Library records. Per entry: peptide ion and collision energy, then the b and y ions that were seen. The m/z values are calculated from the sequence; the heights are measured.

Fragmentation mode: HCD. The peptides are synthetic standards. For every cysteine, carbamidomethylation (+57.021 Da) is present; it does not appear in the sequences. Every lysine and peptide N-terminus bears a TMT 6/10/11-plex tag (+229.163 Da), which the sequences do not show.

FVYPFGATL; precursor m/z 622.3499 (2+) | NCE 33
132.102; I=6 "y1"
233.150; I=44 "y2"
377.239; I=8 "b1"
476.307; I=27 "b2"
605.329; I=3 "y6"
639.370; I=100 "b3"
736.423; I=3 "b4"
883.492; I=23 "b5"
940.513; I=36 "b6"
1011.550; I=21 "b7"
1112.598; I=2 "b8"

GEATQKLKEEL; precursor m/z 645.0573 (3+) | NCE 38
416.234; I=100 "b2"
537.321; I=50 "b6^2"
747.445; I=50 "y4"
759.469; I=50 "y9^2"
823.990; I=50 "y10^2"

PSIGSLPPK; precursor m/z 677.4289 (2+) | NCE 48
327.223; I=3 "b1"
376.276; I=100 "y1"
414.255; I=64 "b2"
473.328; I=68 "y2"
527.339; I=18 "b3"
570.381; I=48 "y3"
584.361; I=37 "b4"
671.393; I=47 "b5"
683.465; I=2 "y4"
784.477; I=5 "b6"

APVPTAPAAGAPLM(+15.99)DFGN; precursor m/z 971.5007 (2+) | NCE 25
133.061; I=2 "y1"
190.082; I=3 "y2"
301.207; I=9 "b1"
337.151; I=6 "y3"
398.260; I=1 "b2"
452.178; I=3 "y4"
497.328; I=59 "b3"
599.213; I=9 "y5"
695.429; I=11 "b5"
766.466; I=54 "b6"
809.350; I=80 "y7"
880.387; I=4 "y8"
934.556; I=15 "b8"
937.408; I=9 "y9"
1005.593; I=22 "b9"
1008.445; I=6 "y10"
1062.615; I=9 "b10"
1133.652; I=100 "b11"
1176.535; I=16 "y12"
1247.573; I=2 "y13"
1343.788; I=6 "b13"
1445.673; I=6 "y15"
1490.824; I=2 "b14"

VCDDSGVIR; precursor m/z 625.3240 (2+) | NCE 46
175.119; I=100 "y1"
288.203; I=10 "y2"
329.239; I=33 "b1"
387.271; I=3 "y3"
444.293; I=8 "y4"
489.269; I=14 "b2"
531.325; I=78 "y5"
604.296; I=28 "b3"
646.352; I=26 "y6"
719.323; I=41 "b4"
761.379; I=4 "y7"
806.355; I=22 "b5"
863.377; I=49 "b6"
921.409; I=8 "y8"
962.445; I=5 "b7"

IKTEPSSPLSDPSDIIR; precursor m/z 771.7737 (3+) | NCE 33
175.119; I=10 "y1"
288.203; I=2 "y2"
343.254; I=5 "b1"
350.703; I=1 "y6^2"
350.760; I=3 "b2^2"
401.287; I=19 "y3"
465.805; I=50 "b4^2"
514.331; I=6 "b5^2"
556.801; I=6 "y10^2"
557.847; I=14 "b6^2"
600.317; I=1 "y11^2"
601.363; I=29 "b7^2"
603.346; I=1 "y5"
649.890; I=2 "b8^2"
692.359; I=2 "y13^2"
700.399; I=100 "y6"
706.432; I=14 "b9^2"
749.948; I=6 "b10^2"
801.560; I=2 "b3"
807.461; I=86 "b11^2"
815.426; I=4 "y7"
899.504; I=1 "b13^2"
902.458; I=12 "y8"
930.602; I=11 "b4"
957.017; I=13 "b14^2"
986.033; I=4 "y16^2"
1013.559; I=3 "b15^2"
1015.542; I=5 "y9"
1070.101; I=2 "b16^2"
1112.595; I=16 "y10"
1114.687; I=3 "b6"
1199.627; I=4 "y11"
1201.719; I=7 "b7"
1286.659; I=2 "y12"
1383.711; I=14 "y13"

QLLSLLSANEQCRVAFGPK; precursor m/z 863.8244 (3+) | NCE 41
120.081; I=2 "imm. F"
237.168; I=2 "y2^2"
358.229; I=100 "b1"
376.276; I=15 "y1"
471.313; I=58 "b2"
473.328; I=25 "y2"
530.350; I=35 "y3"
582.331; I=1 "y8^2"
584.397; I=31 "b3"
646.361; I=7 "y9^2"
671.429; I=32 "b4"
677.418; I=20 "y4"
710.882; I=1 "y10^2"
748.456; I=18 "y5"
767.904; I=2 "y11^2"
784.513; I=17 "b5"
803.422; I=1 "y12^2"
846.938; I=4 "y13^2"
847.524; I=6 "y6"
871.975; I=3 "b13^2"
897.597; I=12 "b6"
903.480; I=5 "y14^2"
957.027; I=1 "b15^2"
960.022; I=3 "y15^2"
984.629; I=6 "b7"
1003.538; I=6 "y16^2"
1030.562; I=1 "b16^2"
1055.666; I=1 "b8"
1060.080; I=4 "y17^2"
1116.622; I=5 "y18^2"
1163.656; I=1 "y8"
1169.709; I=2 "b9"
1291.714; I=1 "y9"
1534.800; I=2 "y11"
1605.837; I=2 "y12"
1692.869; I=1 "y13"

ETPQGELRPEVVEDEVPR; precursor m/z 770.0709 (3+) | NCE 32
359.213; I=25 "b1"
371.240; I=50 "y3"
460.260; I=25 "b2"
500.283; I=75 "y4"
570.814; I=50 "b8^2"
719.388; I=100 "y12^2"
871.436; I=50 "b6"
904.965; I=75 "b14^2"
969.486; I=50 "b15^2"

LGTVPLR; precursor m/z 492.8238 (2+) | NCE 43
175.119; I=100 "y1"
288.203; I=3 "y2"
343.254; I=16 "b1"
385.256; I=28 "y3"
400.276; I=19 "b2"
484.324; I=10 "y4"
501.323; I=97 "b3"
585.372; I=3 "y5"
600.392; I=68 "b4"
642.393; I=21 "y6"
697.445; I=2 "b5"